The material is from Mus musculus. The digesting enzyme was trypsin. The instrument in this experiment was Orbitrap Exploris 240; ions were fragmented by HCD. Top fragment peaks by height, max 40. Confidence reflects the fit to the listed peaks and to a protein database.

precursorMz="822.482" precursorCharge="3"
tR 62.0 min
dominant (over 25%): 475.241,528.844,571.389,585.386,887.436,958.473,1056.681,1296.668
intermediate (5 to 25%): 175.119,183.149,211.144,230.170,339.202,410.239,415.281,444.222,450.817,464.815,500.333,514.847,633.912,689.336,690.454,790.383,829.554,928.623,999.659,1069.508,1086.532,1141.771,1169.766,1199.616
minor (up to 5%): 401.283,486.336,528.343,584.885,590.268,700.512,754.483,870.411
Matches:
1) (tmt)-LK(tmt)EVAGIPLQAPTVDNWR - very high, 99%
Modified residues: a TMT 6/10/11-plex tag on the N-terminus and a TMT 6/10/11-plex tag on K2; Elemental formula: C107[13C]8H187N27[15N]2O30; Share of listed intensity explained: 90%; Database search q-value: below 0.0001; Taxon: Mus musculus; Order not fixed by the main ion series: L1-K2, N16-W17
Ions assigned: y1 = 175.119, y3 = 475.241, y4 = 590.268, y5 = 689.336, y6 = 790.383, y7 = 887.436, y7 2+ = 444.222, y8 = 958.473, y9 = 1086.532, y10 = 1199.616, y11 = 1296.668, b2 = 700.512, b3 = 829.554, b3 2+ = 415.281, b4 = 928.623, b4 2+ = 464.815, b5 = 999.659, b5 2+ = 500.333, b6 = 1056.681, b6 2+ = 528.844, b7 = 1169.766, b7 2+ = 585.386, b8 2+ = 633.912, b9 2+ = 690.454, b10 2+ = 754.483, y7-NH3 = 870.411, y9-NH3 = 1069.508, a7 = 1141.771, int IP-CO = 183.149, int IP = 211.144, int PLQ = 339.202, int PLQA = 410.239, intact tag = 230.170